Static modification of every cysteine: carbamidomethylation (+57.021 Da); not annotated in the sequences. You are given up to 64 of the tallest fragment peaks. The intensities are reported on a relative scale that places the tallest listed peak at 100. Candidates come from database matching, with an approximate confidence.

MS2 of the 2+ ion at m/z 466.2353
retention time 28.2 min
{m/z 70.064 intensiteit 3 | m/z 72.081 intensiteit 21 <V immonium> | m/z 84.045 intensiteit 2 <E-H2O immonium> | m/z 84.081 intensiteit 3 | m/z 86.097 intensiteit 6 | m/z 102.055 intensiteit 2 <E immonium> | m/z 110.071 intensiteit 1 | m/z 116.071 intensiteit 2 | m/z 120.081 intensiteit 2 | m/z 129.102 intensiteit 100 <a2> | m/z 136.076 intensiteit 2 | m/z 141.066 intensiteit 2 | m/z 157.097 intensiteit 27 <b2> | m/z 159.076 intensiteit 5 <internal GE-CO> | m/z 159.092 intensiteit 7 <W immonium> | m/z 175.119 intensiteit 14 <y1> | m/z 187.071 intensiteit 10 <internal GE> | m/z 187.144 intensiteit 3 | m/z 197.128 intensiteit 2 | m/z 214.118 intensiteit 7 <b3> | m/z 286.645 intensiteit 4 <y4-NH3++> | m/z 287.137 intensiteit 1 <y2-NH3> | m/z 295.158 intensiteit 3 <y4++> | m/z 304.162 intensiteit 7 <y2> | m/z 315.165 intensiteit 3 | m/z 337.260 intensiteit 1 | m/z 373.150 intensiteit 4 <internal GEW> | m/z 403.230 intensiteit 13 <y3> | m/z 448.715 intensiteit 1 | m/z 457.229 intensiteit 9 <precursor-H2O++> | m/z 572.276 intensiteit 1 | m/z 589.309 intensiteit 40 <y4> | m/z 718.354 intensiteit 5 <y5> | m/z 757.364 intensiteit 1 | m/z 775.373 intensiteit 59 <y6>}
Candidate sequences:
* GVGEWVER: 0.99
Modified residues: none | Chemical formula: C41H62N12O13 | Monoisotopic mass: 930.4559 Da | Mass error: +0.1 ppm | Share of listed intensity explained: 91% | Bonds covered: 6 of 7 | Neutral mass: 930.456 Da | Termini: one end was not made by the enzyme

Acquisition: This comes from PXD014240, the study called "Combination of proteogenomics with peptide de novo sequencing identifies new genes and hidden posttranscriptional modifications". The sample derives from Sordaria macrospora. Recorded for this sample: strain: R19027 (wild type); genotype: wild type; genome: PRJNA391581; material: mycelium; time: 7 days; medium: BMM liquid medium; method: trypsin digestion, pH 8. The peptides come from proteins digested with trypsin.